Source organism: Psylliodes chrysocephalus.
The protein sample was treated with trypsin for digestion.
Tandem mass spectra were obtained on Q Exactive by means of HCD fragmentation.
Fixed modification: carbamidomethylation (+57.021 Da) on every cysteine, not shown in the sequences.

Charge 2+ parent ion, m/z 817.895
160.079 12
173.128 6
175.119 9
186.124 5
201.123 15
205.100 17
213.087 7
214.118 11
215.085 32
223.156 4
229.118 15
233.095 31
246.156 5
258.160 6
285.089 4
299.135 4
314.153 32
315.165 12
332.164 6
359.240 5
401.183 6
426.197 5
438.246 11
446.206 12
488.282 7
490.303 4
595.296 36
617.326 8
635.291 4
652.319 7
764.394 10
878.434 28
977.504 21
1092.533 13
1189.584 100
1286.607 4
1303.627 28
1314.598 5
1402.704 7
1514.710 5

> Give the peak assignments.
[(175.119, "y(1)"), (246.156, "y(2)"), (359.240, "y(3)"), (488.282, "y(4)"), (617.326, "y(5)"), (764.394, "y(6)"), (878.434, "y(7)"), (977.504, "y(8)"), (1092.533, "y(9)"), (1189.584, "y(10)"), (595.296, "y(10)^2"), (1303.627, "y(11)"), (652.319, "y(11)^2"), (1402.704, "y(12)"), (233.095, "b(2)"), (332.164, "b(3)"), (446.206, "b(4)"), (1286.607, "y(11)-NH3"), (215.085, "b(2)-H2O"), (314.153, "b(3)-H2O"), (205.100, "a(2)"), (173.128, "TV-CO internal"), (186.124, "VN-CO internal"), (201.123, "TV internal"), (213.087, "PD internal"), (214.118, "VN internal"), (315.165, "TVN internal"), (426.197, "VNPD internal")]

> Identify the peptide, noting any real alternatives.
{"MTVNPDVNFEELAR": "99%"}

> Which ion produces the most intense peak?
The m/z 1189.584 peak is y(10), meaning the last 10 residues (PDVNFEELAR), charge 1+.

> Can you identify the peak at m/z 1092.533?
The peak at m/z 1092.533 is the ion y(9), which here means the last 9 residues (DVNFEELAR), charge 1+.

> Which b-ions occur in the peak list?
b2, b3 and b4.

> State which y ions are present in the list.
y1, y2, y3, y4, y5, y6, y7, y8, y9, y10, y11 and y12.